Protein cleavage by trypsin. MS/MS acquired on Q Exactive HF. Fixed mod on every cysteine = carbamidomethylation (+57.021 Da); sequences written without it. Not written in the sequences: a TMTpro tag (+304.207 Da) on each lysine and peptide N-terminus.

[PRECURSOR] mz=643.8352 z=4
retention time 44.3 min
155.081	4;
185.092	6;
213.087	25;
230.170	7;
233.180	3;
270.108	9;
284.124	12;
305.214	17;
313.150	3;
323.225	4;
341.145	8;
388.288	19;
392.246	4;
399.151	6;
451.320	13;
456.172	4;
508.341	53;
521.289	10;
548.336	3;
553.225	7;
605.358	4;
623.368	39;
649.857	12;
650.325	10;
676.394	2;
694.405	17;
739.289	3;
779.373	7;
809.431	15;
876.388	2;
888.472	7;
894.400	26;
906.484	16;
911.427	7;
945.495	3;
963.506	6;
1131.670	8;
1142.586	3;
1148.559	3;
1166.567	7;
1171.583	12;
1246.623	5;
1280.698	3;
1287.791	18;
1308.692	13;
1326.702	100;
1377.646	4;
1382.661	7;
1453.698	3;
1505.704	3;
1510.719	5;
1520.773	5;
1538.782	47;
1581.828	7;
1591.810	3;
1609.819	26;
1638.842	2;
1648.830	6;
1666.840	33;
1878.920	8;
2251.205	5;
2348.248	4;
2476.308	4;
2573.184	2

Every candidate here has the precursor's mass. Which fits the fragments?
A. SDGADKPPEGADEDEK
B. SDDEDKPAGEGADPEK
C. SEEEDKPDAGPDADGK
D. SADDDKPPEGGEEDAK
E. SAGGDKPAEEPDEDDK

C
Compare the matched b and y ions: 2 for A, 2 for B, 18 for C, 2 for D and 2 for E.

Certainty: 99%
Fragment matches: 155.081 is int. GP; 185.092 is int. PD-CO; 213.087 is int. PD; 270.108 is int. GPD; 284.124 is int. PDA; 305.214 is tag ion; 341.145 is int. PDAG; 392.246 is b1+; 399.151 is int. PDAD; 451.320 is y1+; 456.172 is int. PDADG; 508.341 is y2+; 521.289 is b2+; 548.336 is int. DK; 553.225 is int. PDAGPD; 605.358 is y3-H2O+; 623.368 is y3+; 650.325 is b3+; 676.394 is y4-H2O+; 694.405 is y4+; 779.373 is b4+; 809.431 is y5+; 876.388 is b5-H2O+; 888.472 is y6-H2O+; 894.400 is b5+; 906.484 is y6+; 945.495 is y7-H2O+; 963.506 is y7+; 1246.623 is y10+; 1308.692 is b6-H2O+; 1326.702 is b6+; 1520.773 is b8-H2O+; 1538.782 is b8+; 1581.828 is a9+; 1591.810 is b9-H2O+; 1609.819 is b9+; 1638.842 is a10+; 1648.830 is b10-H2O+; 1666.840 is b10+; 1878.920 is b12+